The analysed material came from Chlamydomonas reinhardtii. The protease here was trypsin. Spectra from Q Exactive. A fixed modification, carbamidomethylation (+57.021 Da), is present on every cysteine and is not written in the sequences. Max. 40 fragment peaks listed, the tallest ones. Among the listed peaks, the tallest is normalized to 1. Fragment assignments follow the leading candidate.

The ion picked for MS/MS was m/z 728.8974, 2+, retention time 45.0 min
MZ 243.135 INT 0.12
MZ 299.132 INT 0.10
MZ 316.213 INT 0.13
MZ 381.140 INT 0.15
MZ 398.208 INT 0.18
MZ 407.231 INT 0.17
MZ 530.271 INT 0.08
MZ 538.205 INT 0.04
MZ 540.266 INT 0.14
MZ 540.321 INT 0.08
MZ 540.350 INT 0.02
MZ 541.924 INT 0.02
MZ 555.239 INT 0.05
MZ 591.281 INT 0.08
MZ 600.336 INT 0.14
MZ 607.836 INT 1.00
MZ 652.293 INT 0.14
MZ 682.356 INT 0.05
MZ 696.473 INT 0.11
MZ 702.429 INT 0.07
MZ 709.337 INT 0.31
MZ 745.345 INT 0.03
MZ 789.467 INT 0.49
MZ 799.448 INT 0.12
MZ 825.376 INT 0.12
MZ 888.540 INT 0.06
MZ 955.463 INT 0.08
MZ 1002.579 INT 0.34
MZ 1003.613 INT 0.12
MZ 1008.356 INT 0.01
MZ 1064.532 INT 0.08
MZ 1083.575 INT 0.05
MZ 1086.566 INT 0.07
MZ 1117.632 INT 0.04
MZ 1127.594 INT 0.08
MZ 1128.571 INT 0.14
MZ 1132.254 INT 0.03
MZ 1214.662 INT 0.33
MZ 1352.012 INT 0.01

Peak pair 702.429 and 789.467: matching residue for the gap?
Gap 87.038: serine (S), residue mass 87.032.

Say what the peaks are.
243.14 -> b2, 607.84 -> y11(2+), 702.43 -> y6, 789.47 -> y7, 888.54 -> y8, 1002.58 -> y9, 1117.63 -> y10, 1214.66 -> y11

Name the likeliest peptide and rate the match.
ELPDNVSLTDIIK
Est. probability: 99%

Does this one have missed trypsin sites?
There are none.